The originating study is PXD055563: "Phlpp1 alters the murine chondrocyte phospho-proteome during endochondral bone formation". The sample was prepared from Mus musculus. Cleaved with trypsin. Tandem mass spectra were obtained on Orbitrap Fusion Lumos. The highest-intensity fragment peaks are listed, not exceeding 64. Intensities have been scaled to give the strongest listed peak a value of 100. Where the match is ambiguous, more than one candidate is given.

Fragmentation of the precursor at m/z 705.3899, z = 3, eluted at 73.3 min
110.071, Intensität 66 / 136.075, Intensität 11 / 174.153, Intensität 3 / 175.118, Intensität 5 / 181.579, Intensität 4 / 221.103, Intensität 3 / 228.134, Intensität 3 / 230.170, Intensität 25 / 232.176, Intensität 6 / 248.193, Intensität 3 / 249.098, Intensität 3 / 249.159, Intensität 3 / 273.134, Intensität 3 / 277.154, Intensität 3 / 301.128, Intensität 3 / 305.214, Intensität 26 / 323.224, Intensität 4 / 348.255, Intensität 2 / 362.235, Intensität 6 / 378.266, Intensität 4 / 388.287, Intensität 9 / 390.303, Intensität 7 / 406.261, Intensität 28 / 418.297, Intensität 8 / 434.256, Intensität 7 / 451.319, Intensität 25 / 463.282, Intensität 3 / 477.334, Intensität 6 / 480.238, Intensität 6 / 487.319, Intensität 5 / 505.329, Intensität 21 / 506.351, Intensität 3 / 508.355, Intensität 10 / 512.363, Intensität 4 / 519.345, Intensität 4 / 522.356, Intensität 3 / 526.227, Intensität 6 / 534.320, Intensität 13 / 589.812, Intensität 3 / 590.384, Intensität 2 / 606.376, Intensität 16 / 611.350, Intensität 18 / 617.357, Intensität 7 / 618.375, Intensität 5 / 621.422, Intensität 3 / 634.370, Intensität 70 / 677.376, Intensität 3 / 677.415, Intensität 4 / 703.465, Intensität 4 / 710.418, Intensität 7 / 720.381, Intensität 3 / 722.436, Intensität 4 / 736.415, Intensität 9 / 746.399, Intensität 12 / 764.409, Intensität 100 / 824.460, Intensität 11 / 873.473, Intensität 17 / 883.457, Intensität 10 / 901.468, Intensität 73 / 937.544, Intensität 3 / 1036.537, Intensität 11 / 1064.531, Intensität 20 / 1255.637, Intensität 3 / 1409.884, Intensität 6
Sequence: (tmtpro)-TGATEHYLINVC(cam)K(tmtpro) (firm, 99%)
Error: -0.4 ppm
Share of listed intensity explained: 63%
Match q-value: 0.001
From protein: Cation-independent mannose-6-phosphate receptor (Igf2r, Q07113)
Taxon: Mus musculus
Measured neutral mass: 2113.148 Da
Peak identities: y1 451.319, y2 611.350, y3 710.418, y4 824.460, y5 937.544, b1 406.261, b2 463.282, b3 534.320, b5 764.409, b6 901.468, b7 1064.531, b4-H2O 617.357, b5-H2O 746.399, b6-H2O 883.457, a1 378.266, a5 736.415, a6 873.473, a7 1036.537, internal-IN 228.134, internal-YL-CO 249.159, internal-HY-CO 273.134, internal-YL 277.154, internal-HY 301.128, immonium H 110.071, immonium Y 136.075, cleaved tag 305.214